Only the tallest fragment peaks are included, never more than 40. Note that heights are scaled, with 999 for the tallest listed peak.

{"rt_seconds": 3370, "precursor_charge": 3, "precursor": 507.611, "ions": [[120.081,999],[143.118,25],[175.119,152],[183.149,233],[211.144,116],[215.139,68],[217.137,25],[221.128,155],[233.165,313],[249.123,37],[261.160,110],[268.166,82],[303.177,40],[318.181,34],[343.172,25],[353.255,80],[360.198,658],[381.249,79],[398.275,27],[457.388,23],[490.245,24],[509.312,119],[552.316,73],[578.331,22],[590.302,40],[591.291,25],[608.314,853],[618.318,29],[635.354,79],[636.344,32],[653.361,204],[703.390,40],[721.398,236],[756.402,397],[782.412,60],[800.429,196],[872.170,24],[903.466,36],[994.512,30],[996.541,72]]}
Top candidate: PIGLQSGFLTFGQR
How sure: near certain
Competing matches: none found
Modified residues: none; Formula: C70H109N19O19; Calculated monoisotopic mass: 1519.8147 Da; Bond coverage: 10 of 13; Protein: Pleckstrin homology domain-containing family G member 6 (PLEKHG6, Q3KR16); Position in protein: 243-256; Precursor neutral mass: 1519.811 Da
Assigned peaks: 120.08 imm F, 175.12 y1, 183.15 a2, 211.14 b2, 215.14 LT internal, 221.13 TF-CO internal, 233.17 FL-CO internal, 249.12 TF internal, 261.16 FL internal, 268.17 b3, 303.18 y2, 318.18 GFL internal, 343.17 y3-NH3, 353.26 a4, 360.20 y3, 381.25 b4, 490.25 y4-NH3, 509.31 b5, 578.33 b6-H2O, 590.30 y5-H2O, 591.29 y5-NH3, 608.31 y5, 635.35 b7-H2O, 653.36 b7, 703.39 y6-H2O, 721.40 y6, 782.41 b8-H2O, 800.43 b8, 994.51 y9-H2O

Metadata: Species of origin: Homo sapiens. Spectra were acquired by HCD fragmentation.